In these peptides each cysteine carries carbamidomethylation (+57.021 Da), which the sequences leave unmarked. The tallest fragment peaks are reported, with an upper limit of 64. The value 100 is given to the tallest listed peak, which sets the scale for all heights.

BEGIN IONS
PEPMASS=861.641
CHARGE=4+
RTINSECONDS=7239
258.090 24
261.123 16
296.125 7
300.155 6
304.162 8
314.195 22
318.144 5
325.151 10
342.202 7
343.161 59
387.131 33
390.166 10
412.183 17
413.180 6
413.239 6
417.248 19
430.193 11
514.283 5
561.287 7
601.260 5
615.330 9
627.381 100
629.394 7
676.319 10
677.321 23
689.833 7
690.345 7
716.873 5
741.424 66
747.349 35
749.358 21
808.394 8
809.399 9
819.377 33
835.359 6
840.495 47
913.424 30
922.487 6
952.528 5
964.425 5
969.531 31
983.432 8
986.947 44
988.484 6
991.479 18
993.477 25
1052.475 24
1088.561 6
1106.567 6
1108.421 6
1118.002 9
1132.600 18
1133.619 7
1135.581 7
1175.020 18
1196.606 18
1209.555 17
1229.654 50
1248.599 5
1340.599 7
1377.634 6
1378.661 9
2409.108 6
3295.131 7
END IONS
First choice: NDLSYAGNFLNMMFSTPCEPYEVNPILER, carrying a sodium ion in place of a proton (+21.982 Da) at an undetermined site
Conf.: 90%
Protein match: Citrate synthase (gltA, P0ABH7)
Annotated peaks:
m/z 304.162: y2 +ER
m/z 417.248: y3 +L
m/z 627.381: y5 +PI
m/z 314.195: y5^2
m/z 741.424: y6 +N
m/z 840.495: y7 +V
m/z 969.531: y8 +E
m/z 1132.600: y9 +Y
m/z 1229.654: y10 +P
m/z 615.330: y10^2
m/z 819.377: y13^2 +PCE[Cation:Na]
m/z 913.424: y15^2 +ST
m/z 986.947: y16^2 +F
m/z 1052.475: y17^2 +M
m/z 1118.002: y18^2 +M
m/z 1175.020: y19^2 +N
m/z 343.161: b3 +NDL
m/z 430.193: b4 +S
m/z 835.359: b8
m/z 1209.555: b11 +FLN
m/z 1340.599: b12 +M
m/z 325.151: b3-18
m/z 412.183: b4-18
m/z 964.425: b9-18
m/z 258.090: PC internal
m/z 261.123: PY internal
m/z 390.166: PYE internal

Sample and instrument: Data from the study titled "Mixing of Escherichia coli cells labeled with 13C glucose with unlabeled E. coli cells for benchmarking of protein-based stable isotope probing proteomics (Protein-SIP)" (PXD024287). Sampled organism(s): Escherichia coli. Benchmark for protein-based stable isotope probing (Protein-SIP) algorithms. Escherichia coli was grown to near-complete labeling on M9 glucose in which 1% or 10% of the glucose was single-carbon (13C2) or fully labeled (13C1-6) 13C glucose, in triplicate cultures. Labeled cells were then mixed with unlabeled cells at fixed ratios (50% to 99% unlabeled) to test quantification of partial labeling. Experimental condition: strain: K-12; material: cell pellet; medium: M9 minimal medium with glucose. The digesting enzyme was trypsin. Acquisition: HCD on Q Exactive Plus.